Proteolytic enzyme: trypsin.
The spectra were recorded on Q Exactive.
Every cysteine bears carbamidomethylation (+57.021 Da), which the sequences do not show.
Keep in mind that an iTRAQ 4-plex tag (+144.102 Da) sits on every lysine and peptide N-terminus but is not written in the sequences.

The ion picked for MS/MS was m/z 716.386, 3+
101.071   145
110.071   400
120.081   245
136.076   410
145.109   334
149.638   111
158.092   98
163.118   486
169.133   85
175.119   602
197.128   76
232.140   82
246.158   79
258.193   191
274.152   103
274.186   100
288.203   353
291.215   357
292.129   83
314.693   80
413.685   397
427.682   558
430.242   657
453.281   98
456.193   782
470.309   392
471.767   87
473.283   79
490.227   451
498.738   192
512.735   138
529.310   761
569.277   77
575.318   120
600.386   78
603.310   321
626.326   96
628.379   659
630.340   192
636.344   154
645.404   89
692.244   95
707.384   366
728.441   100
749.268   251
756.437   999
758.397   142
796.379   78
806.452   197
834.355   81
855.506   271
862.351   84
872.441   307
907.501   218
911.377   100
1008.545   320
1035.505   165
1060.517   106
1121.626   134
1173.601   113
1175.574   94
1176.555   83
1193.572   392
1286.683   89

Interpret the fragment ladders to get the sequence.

The 3+ precursor at m/z 716.386 corresponds to a neutral mass of 2146.136 Da.

y ladder from the C-terminus, baseline water + proton = 19.018:
y1 175.119: +156.101 = R
y2 274.186: +99.067 = V
y4 470.309: +196.123 = a mass that would fit P + V
y5 630.340: +160.031 = C(+57.02)
y6 758.397: +128.057 = Q
y7 872.441: +114.044 = N
y8 1035.505: +163.064 = Y
y10 1193.572: +158.067 = a mass that would fit A + S, or G + T
Whole peptide (MH+) minus the last y ion: 953.57 = a gap (residues unknown)

b series, N-terminal end first, starting from the mass of a proton (1.007):
b1 258.193: +257.186 = L/I with the terminal +144.10
b3 430.242: +172.049 = a mass that would fit D + G
b4 529.310: +99.068 = V
b5 628.379: +99.069 = V
b6 756.437: +128.058 = Q
b7 855.506: +99.069 = V

The complement of y 1193.572 lies 99.07 from b 855.506: V

From these steps alone: L(172.049 Da)VVQVV(158.067 Da)YNQC(196.123 Da)VR. Each L may be isoleucine.

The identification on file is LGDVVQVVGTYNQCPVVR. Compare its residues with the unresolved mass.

172.049: GD, 172.048 by calculation
158.067: GT, 158.069 by calculation
196.123: PV, 196.121 by calculation
Total: 2146.133 Da calculated, 2146.136 Da from the precursor.

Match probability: 99%
Annotation:
756.437: b6
529.310: b4
628.379: b5
430.242: b3
175.119: y1
136.076: immonium Y
470.309: y4
1193.572: y10
145.109: whole tag
872.441: y7
855.506: b7
630.340: y5
258.193: b1
1035.505: y8
101.071: immonium Q
758.397: y6
728.441: a6
274.186: y2
158.092: y1-NH3
453.281: y4-NH3
169.133: int(PV-CO)
1176.555: y10-NH3
600.386: a5
197.128: int(PV)